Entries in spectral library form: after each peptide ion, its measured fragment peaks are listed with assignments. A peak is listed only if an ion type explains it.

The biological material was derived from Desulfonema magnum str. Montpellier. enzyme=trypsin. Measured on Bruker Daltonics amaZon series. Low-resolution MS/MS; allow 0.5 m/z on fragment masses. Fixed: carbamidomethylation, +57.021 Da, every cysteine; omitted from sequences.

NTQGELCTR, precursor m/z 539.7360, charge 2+
[175.00,476] [y1]
[215.90,623] [b2]
[276.11,1021] [y2]
[326.07,336] [b3-H2O]
[344.28,323] [b3]
[432.34,1367] [y7^2]
[436.20,1669] [y3]
[530.07,664] [b5]
[530.76,9999] [precursor-H2O^2]
[549.33,1490] [y4]
[625.35,359] [b6-H2O]
[626.28,554] [b6-NH3]
[678.33,275] [y5]
[717.21,276] [y6-H2O]
[735.41,1752] [y6]
[845.32,301] [y7-H2O]
[863.36,996] [y7]
[964.33,2037] [y8]
Confidence: 0.99

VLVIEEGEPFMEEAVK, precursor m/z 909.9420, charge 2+
[446.23,242] [y4]
[554.47,264] [b5]
[575.37,456] [y5]
[683.45,840] [b6]
[706.31,201] [y6]
[740.50,1103] [b7]
[804.28,510] [y14^2]
[851.54,244] [b8-H2O]
[852.68,170] [b8-H2O+i]
[869.54,4152] [b8]
[901.17,925] [precursor-H2O^2]
[950.55,9999] [y8]
[1079.67,867] [y9]
[1136.67,1889] [y10]
[1265.79,283] [y11]
[1266.68,280] [y11+i]
[1672.91,177] [b15]
Confidence: 0.99

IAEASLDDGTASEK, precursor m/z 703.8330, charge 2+
[363.21,3587] [y3]
[567.45,1961] [b6-H2O]
[585.24,5062] [b6]
[592.51,3877] [y6]
[602.87,1407] [y12-H2O^2]
[611.80,9816] [y12^2]
[694.80,5124] [precursor-H2O^2]
[815.36,3427] [b8]
[822.49,9999] [y8]
[935.52,4212] [y9]
[1022.53,3121] [y10]
[1023.43,1310] [y10+i]
[1075.61,1384] [y11-H2O]
[1093.45,1487] [y11]
[1222.56,2238] [y12]
Confidence: 0.99

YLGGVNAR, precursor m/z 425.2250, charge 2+
[248.99,4958] [a2]
[277.05,5629] [b2]
[334.15,248] [b3]
[343.77,245] [y7^2]
[360.16,763] [y3]
[459.17,221] [y4]
[490.35,826] [b5]
[516.44,242] [y5]
[573.35,9999] [y6]
Confidence: 0.99

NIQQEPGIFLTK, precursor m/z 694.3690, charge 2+
[248.08,683] [y2]
[356.24,1157] [b3]
[484.28,1157] [b4]
[508.37,3840] [y4]
[595.22,501] [b5-H2O]
[596.33,1484] [b5-NH3]
[613.29,6157] [b5]
[685.26,2700] [precursor-H2O^2]
[775.56,9999] [y7]
[880.47,3813] [b8]
[904.53,2367] [y8]
[1027.62,2214] [b9]
[1122.62,370] [b10-H2O]
[1143.53,1782] [y10-NH3]
[1160.75,7953] [y10]
[1161.66,798] [y10+i]
Confidence: 0.99